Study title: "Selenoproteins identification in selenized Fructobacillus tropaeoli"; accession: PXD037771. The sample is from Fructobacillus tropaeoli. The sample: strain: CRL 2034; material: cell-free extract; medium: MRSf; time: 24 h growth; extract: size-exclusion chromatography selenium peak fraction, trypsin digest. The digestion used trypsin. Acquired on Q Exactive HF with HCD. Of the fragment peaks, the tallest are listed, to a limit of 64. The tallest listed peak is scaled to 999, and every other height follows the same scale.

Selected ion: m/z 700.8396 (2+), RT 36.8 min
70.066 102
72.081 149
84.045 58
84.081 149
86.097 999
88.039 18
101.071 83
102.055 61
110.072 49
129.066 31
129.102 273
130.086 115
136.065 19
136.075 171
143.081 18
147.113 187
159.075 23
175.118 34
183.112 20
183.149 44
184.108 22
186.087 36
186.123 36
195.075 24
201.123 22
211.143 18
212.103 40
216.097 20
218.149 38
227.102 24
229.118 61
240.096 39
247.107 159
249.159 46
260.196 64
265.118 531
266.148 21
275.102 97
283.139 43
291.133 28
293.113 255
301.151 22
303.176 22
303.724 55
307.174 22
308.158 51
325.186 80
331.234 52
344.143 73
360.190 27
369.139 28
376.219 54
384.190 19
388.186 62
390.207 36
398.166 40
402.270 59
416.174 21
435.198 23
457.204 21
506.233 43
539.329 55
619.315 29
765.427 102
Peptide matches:
* EYLDDPEHAALK: very high
Elemental formula: C62H93N15O22; Error: +1.9 ppm; Backbone bonds with an ion: 7 of 11; Protein's organism: Fructobacillus tropaeoli; Precursor neutral mass: 1399.665 Da
Peak annotations:
Imm-P: 70.066
Imm-E-H2O: 84.045
Imm-K-NH3: 84.081
Imm-L/I: 86.097
Imm-D: 88.039
a1: 102.055
Imm-H: 110.072
y1-H2O: 129.102
y1-NH3: 130.086
Imm-Y: 136.075
int(AA): 143.081
y1: 147.113
int(LD-CO): 201.123
int(PE): 227.102
int(LD): 229.118
y2: 260.196
a2: 265.118
b2-H2O: 275.102
b2: 293.113
y3: 331.234
int(LDD): 344.143
b3-H2O: 388.186
y4: 402.270
int(PEHA): 435.198
int(PEHAA): 506.233
y5: 539.329
int(PEHAAL): 619.315
y7: 765.427